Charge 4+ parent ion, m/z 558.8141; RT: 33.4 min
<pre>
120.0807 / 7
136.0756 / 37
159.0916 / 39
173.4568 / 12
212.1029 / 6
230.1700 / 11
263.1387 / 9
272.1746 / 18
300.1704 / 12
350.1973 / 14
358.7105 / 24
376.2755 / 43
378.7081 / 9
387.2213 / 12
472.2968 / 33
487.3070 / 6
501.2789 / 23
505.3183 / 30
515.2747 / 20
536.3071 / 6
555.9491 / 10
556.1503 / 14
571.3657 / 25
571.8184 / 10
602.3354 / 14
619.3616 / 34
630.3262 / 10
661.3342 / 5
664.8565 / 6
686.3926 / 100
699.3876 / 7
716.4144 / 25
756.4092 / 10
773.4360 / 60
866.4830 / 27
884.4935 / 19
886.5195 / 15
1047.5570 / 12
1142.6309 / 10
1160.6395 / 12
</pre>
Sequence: [+229.1629]-EIVDPTYLWIGPNEK[+229.1629] (0.99)
Chemical formula: C99[13C]8H164N20[15N]2O29
Precursor error: +1.3 ppm
Share of listed intensity explained: 84%
Cleavages seen: 12 of 14
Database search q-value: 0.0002
From protein: Zona pellucida-binding protein 2 (ZPBP2, Q6X784)
Protein positions: 64-78
Protein's organism: Homo sapiens
Order not fixed by the main ion series: E1-I2, P5-T6
Assigned peaks:
<pre>
120.0807 / 7 <?>
136.0756 / 37 <immonium Y>
159.0916 / 39 <immonium W>
173.4568 / 12 <?>
212.1029 / 6 <int. PN>
230.1700 / 11 <intact tag>
263.1387 / 9 <?>
272.1746 / 18 <int. LW-CO>
300.1704 / 12 <int. LW>
350.1973 / 14 <y4-NH3^2+>
358.7105 / 24 <y4^2+>
376.2755 / 43 <y1>
378.7081 / 9 <y5-NH3^2+>
387.2213 / 12 <y5^2+>
472.2968 / 33 <b2>
487.3070 / 6 <y2-H2O>
501.2789 / 23 <?>
505.3183 / 30 <y2>
515.2747 / 20 <?>
536.3071 / 6 <?>
555.9491 / 10 <?>
556.1503 / 14 <?>
571.3657 / 25 <b3>
571.8184 / 10 <?>
602.3354 / 14 <y3-NH3>
619.3616 / 34 <y3>
630.3262 / 10 <?>
661.3342 / 5 <int. PTYLW>
664.8565 / 6 <?>
686.3926 / 100 <b4>
699.3876 / 7 <y4-NH3>
716.4144 / 25 <y4>
756.4092 / 10 <y5-NH3>
773.4360 / 60 <y5>
866.4830 / 27 <b6-H2O>
884.4935 / 19 <b6>
886.5195 / 15 <y6>
1047.5570 / 12 <b7>
1142.6309 / 10 <b8-H2O>
1160.6395 / 12 <b8>
</pre>

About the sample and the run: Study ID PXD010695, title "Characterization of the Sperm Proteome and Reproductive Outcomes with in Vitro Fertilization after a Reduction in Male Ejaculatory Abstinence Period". Sample organism: Homo sapiens. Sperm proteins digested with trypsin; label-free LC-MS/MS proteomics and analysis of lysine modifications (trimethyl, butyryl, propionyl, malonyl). Experimental condition: material: sperm from semen; clinical group: normal. Protease for the digest: trypsin. Instrument: Orbitrap Fusion; fragmentation: HCD.